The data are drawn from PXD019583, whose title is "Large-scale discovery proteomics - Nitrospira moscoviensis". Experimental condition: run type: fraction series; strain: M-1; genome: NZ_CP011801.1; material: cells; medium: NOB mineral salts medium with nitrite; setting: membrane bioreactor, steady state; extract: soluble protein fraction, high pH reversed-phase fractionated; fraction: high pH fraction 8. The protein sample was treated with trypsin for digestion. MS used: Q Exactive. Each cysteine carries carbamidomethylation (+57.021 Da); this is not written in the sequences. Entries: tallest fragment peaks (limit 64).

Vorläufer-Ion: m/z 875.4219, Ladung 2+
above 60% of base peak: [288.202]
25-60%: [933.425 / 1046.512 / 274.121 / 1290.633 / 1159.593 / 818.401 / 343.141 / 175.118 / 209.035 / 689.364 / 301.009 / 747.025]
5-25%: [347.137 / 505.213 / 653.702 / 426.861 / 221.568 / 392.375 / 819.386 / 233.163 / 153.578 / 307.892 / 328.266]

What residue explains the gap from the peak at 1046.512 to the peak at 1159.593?
They sit 113.081 apart, and that matches leucine or isoleucine (L/I) (residue mass 113.084).

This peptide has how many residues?
15 residues in total.

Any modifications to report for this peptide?
No, none to report.

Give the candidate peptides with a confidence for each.
ICSVMLLDEQTGDLR
How sure: 99%

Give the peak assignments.
288.202: y2, 933.425: y8, 1046.512: y9, 274.121: b2, 1290.633: y11, 1159.593: y10, 818.401: y7, 343.141: b3-H2O, 175.118: y1, 689.364: y6, 347.137: int CSV

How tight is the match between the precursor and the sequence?
We calculate m/z 875.4291, so the error is -8.3 ppm.